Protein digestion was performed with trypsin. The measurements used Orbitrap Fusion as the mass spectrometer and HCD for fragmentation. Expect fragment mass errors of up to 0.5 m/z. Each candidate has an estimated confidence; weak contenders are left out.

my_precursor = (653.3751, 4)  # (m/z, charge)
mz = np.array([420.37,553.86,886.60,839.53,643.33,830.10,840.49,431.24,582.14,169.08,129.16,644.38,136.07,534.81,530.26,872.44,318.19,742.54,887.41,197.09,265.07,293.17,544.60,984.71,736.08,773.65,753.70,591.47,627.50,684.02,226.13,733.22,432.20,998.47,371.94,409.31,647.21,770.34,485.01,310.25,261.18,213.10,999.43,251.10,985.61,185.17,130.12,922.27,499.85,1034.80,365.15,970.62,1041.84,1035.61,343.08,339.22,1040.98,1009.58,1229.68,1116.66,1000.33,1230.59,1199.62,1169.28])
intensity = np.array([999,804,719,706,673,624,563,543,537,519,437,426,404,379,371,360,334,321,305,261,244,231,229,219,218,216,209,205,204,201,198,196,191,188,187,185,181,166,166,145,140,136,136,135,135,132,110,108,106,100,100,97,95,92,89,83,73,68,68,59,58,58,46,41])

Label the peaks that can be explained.
261.18 = y2 +NK; 318.19 = y3 +G; 431.24 = y4 +L; 530.26 = y5 +V; 643.33 = y6 +L; 742.54 = y7 +V; 371.94 = y7 2+; 839.53 = y8 +P; 420.37 = y8 2+; 1009.58 = y10 +GI; 1034.80 = y19 2+; 736.08 = y20 3+ +H; 773.65 = y21 3+ +L; 293.17 = b2 +YE; 770.34 = b6; 998.47 = b8 +LD; 499.85 = b8 2+; 733.22 = b12 2+; 534.81 = b13 3+ +H; 830.10 = b14 2+ +G; 553.86 = b14 3+; 886.60 = b15 2+ +I; 591.47 = b15 3+; 984.71 = b17 2+ +PV; 1040.98 = b18 2+ +L; 129.16 = y1-H2O; 265.07 = a2; 136.07 = Y immonium; 432.20 = y4 isotope; 999.43 = b8 isotope

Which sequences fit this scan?
* YELHNLLDKPQLHGIPVLVLGNK, 99%

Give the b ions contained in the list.
b2, b6, b8, b12, b13, b14, b15, b17 and b18.

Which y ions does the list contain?
y2, y3, y4, y5, y6, y7, y8, y10, y19, y20 and y21.

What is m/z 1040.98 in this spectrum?
The identity of the m/z 1040.98 peak is b18 2+: the first 18 residues (YELHNLLDKPQLHGIPVL), charge 2+.

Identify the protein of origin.
MGC114718 protein (arl10b.L, Q52KX1), residues 109 to 131 (shared; other genes: 1).